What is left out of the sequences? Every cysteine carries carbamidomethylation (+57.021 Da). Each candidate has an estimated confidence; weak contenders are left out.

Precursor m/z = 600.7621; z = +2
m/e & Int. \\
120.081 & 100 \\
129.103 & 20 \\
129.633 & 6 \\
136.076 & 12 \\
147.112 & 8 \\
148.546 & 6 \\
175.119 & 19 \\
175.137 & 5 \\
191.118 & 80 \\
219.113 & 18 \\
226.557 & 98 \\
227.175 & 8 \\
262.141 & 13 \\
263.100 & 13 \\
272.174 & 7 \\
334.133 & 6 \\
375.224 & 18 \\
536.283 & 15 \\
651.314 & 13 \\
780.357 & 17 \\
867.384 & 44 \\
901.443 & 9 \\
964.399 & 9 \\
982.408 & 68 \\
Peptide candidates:
#1 AFDSEDDFVR (secure)
Modified residues: none; Elemental formula: C52H73N13O20; Theoretical neutral mass: 1199.5095 Da; Matched intensity: 65%; Bond coverage: 6 of 9
Peaks accounted for:
- imm(F), 120.08
- y1, 175.12
- a2, 191.12
- b2, 219.11
- internal FD, 263.10
- y4, 536.28
- y5, 651.31
- y6, 780.36
- y7, 867.38
- y8-H2O, 964.40
- y8, 982.41

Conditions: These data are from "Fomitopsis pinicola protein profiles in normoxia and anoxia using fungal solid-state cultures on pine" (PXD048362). The sample originates from Fomitopsis pinicola. For digestion, trypsin was used. Instrument | Orbitrap Exploris 480.